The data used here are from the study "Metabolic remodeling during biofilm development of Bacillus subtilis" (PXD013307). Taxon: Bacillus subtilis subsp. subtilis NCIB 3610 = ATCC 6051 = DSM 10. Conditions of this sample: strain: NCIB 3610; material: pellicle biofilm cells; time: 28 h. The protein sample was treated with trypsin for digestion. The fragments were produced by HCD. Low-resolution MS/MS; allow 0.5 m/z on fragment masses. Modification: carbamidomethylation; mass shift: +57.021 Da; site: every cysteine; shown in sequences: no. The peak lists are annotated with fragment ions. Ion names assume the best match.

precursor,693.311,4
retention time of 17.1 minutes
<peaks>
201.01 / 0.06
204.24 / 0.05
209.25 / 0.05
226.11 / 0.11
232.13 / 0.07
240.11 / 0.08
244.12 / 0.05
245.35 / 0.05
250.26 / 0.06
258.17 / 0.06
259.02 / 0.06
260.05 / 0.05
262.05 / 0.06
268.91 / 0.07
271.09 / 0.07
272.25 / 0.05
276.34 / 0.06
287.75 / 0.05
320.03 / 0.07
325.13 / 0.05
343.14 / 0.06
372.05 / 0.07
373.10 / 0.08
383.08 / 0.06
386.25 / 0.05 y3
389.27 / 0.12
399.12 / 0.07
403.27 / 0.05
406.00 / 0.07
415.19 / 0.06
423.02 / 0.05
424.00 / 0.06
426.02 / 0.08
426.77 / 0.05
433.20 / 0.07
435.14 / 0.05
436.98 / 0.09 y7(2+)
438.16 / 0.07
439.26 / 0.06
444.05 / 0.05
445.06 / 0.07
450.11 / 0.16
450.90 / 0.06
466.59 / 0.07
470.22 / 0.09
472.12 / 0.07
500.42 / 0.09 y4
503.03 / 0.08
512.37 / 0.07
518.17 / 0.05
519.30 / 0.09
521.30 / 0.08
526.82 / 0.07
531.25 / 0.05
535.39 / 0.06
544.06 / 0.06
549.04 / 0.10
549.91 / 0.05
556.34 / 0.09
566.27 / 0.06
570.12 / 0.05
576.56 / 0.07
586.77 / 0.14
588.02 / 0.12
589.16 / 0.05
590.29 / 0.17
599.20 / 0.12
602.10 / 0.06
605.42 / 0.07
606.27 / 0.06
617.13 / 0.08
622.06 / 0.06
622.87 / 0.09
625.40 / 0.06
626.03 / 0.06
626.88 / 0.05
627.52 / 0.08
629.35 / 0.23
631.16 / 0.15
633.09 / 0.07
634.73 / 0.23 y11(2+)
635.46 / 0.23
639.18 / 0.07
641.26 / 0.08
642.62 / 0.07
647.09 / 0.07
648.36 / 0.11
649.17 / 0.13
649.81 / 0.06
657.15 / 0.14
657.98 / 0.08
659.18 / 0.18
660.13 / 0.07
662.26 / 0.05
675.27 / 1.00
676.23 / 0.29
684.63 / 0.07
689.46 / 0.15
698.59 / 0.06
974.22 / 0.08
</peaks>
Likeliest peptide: [Gln->pyro-Glu]-QYRDDQANNDGNKPPSDESRNPNR (strong, 90%)
Modified residues: cyclisation to pyroglutamate on the N-terminus; Molecular formula: C110H168N40O45; Explained intensity: 5%; Bonds covered: 4 of 23; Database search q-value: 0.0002; Protein: Alkaline phosphatase D (phoD, P42251); Species: Bacillus subtilis; Neutral mass: 2769.215 Da; Order not fixed by the main ion series: Q1-K13, P14-D17, E18-R20, P22-R24